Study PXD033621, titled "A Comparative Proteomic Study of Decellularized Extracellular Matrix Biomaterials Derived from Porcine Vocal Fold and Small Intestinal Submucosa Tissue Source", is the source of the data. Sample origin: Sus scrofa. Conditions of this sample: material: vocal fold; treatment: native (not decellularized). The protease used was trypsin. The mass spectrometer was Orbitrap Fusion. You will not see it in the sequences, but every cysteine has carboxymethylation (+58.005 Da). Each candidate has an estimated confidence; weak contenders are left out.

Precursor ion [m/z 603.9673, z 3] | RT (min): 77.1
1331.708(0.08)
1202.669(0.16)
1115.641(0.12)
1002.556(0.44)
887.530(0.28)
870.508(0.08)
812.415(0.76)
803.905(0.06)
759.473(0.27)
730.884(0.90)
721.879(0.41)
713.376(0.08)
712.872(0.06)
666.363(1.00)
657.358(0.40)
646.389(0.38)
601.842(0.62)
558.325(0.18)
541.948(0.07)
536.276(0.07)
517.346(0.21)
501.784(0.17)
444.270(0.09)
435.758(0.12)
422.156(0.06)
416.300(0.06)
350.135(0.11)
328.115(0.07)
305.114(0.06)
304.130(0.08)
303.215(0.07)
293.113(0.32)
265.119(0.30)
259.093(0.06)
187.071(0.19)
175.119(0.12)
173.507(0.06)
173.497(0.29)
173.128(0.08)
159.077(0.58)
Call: N(deam)AYEESLDQLETLKR
Reliability: 95%
PTMs: deamidation on N1; Molecular formula: C77H124N20O30; Monoisotopic mass: 1808.8792 Da; Precursor error: +0.5 ppm; Explained intensity: 91%; Cleavages seen: 13 of 14; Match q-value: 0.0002; Observed mass: 1808.880 Da; Order not fixed by the main ion series: N1-A2
Fragment ions:
y1: 175.12
y2: 303.22
y3: 416.30
y4: 517.35
y5: 646.39
y6: 759.47
y7: 887.53
y7^2: 444.27
y8: 1002.56
y8^2: 501.78
y9: 1115.64
y9^2: 558.33
y10: 1202.67
y10^2: 601.84
y11: 1331.71
y11^2: 666.36
y12^2: 730.88
y13^2: 812.42
y13^3: 541.95
b2: 187.07
b3: 350.14
y7-NH3: 870.51
y7-NH3^2: 435.76
y11-H2O^2: 657.36
y12-H2O^2: 721.88
y13-NH3^2: 803.91
a2: 159.08
internal EE: 259.09
internal YE-CO: 265.12
internal YE: 293.11
internal YEE: 422.16